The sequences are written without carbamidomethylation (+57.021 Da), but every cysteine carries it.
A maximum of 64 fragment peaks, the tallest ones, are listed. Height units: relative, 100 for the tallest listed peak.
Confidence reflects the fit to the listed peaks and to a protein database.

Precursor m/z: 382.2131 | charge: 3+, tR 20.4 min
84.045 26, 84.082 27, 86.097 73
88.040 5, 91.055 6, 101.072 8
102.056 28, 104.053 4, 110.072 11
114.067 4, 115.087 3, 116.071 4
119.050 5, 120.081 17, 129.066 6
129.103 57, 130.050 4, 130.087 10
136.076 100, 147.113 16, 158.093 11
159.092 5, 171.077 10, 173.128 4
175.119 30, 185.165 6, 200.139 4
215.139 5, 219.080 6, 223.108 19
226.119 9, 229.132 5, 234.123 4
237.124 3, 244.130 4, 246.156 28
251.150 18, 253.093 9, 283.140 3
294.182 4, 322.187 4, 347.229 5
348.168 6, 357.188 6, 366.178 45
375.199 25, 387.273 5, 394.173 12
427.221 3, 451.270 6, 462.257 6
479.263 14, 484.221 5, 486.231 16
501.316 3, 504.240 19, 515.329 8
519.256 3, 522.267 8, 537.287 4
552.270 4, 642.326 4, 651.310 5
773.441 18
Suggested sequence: AGDKPTLDSLK, fairly confident
Modified residues: none
Monoisotopic mass: 1143.6136 Da
Share of listed intensity explained: 30%
Cleavages seen: 7 of 10
Peptide ends: one end was not made by the enzyme
Residues the ladder does not order: P5-L7, S9-L10
Peaks accounted for: imm K-NH3 at 84.082, imm L/I at 86.097, imm D at 88.040, a(2)+ at 101.072, b(2)+ at 129.066, y(1)-H2O+ at 129.103, y(1)-NH3+ at 130.087, y(1)+ at 147.113, b(5)-H2O++ at 226.119, y(3)+ at 347.229, y(8)++ at 451.270, y(4)+ at 462.257, y(10)++ at 537.287, b(6)-H2O+ at 552.270, y(7)+ at 773.441

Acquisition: Protein cleavage by trypsin. Which fragmentation method? HCD.